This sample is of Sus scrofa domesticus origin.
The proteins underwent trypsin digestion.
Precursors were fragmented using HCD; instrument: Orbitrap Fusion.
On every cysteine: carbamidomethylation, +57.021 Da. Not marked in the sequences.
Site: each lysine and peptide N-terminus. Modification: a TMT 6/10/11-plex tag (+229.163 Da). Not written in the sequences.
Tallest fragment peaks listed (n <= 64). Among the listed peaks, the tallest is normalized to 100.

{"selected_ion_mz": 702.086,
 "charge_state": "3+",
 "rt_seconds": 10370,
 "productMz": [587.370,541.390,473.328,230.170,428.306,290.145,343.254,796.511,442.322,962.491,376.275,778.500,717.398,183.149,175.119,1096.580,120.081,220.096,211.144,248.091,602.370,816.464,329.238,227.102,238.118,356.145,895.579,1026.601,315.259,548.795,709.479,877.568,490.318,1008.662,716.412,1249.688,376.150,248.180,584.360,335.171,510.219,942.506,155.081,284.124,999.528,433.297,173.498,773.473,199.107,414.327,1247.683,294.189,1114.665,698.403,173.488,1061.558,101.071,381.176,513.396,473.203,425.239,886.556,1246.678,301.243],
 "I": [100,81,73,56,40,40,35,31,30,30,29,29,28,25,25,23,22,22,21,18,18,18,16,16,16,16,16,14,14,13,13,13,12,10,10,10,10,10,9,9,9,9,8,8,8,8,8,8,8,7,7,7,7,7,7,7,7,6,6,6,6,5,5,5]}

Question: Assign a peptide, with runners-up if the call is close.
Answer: VVIPASVLPGPEEPGGK (very high)

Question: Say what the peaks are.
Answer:
y1	376.275
y2	433.297
y3	490.318
y4	587.370
y4^2	294.189
y5	716.412
y7	942.506
y8	999.528
y9	1096.580
y9^2	548.795
b1	329.238
b2	428.306
b3	541.390
b5	709.479
b6	796.511
b7	895.579
b8	1008.662
y5-18	698.403
b6-18	778.500
b7-18	877.568
a1	301.243
a3	513.396
PG internal	155.081
IP-28 internal	183.149
PE-28 internal	199.107
IP internal	211.144
PE internal	227.102
GPE internal	284.124
PEE internal	356.145
PGPE internal	381.176
PGPEE internal	510.219
whole tag	230.170

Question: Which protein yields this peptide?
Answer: Nestin (NES, I3LNY6), residues 556 to 572 (other genes whose proteins hold it: 2).

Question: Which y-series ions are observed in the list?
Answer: y1, y2, y3, y4, y5, y7, y8 and y9.

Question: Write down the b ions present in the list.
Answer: b1, b2, b3, b5, b6, b7 and b8.

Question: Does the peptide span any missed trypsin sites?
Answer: It has none.